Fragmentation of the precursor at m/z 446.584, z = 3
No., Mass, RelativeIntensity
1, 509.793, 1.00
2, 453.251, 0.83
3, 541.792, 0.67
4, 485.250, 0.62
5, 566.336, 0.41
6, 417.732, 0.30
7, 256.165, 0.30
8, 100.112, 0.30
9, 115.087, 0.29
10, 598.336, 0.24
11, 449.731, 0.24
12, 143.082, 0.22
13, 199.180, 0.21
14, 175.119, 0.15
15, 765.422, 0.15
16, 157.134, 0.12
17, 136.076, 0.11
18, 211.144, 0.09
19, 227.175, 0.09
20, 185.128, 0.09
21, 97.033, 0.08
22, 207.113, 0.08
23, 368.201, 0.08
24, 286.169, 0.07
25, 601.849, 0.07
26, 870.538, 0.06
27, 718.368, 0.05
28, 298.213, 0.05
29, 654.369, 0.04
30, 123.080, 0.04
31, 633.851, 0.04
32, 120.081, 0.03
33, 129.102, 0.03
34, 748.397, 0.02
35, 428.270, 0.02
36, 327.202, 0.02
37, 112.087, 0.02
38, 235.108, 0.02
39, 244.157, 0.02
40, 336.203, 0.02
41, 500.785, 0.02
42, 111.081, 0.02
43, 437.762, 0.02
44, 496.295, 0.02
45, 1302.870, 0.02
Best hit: AAILAYGTM(+15.99)VRR
Confidence: 99%
Modifications: oxidation on M9; Formula: C58H100N18O16S; Calculated mass: 1336.7285 Da; Bond coverage: 7 of 11; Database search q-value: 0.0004; Observed mass: 1336.730 Da
Ion assignments: 509.793 [y9-CH4SO²⁺] | 453.251 [y8-CH4SO²⁺] | 541.792 [y9²⁺] | 485.250 [y8²⁺] | 566.336 [y10-CH4SO²⁺] | 417.732 [y7-CH4SO²⁺] | 256.165 [b3] | 115.087 [a2] | 598.336 [y10²⁺] | 449.731 [y7²⁺] | 143.082 [b2] | 199.180 [internal IL-CO] | 175.119 [y1] | 157.134 [internal AI-CO] | 136.076 [Imm-Y] | 227.175 [internal IL] | 185.128 [internal AI] | 207.113 [internal AY-CO] | 368.201 [y6²⁺] | 601.849 [y11-CH4SO²⁺] | 718.368 [y6-NH3] | 298.213 [internal AIL] | 633.851 [y11²⁺] | 112.087 [Imm-R-NH3] | 235.108 [internal AY] | 336.203 [y6-CH4SO²⁺]

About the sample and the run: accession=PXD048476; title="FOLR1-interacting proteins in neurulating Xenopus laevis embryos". The biological source of the sample is Xenopus laevis. Digestion protease: trypsin. Measurements were performed with Q Exactive as the instrument.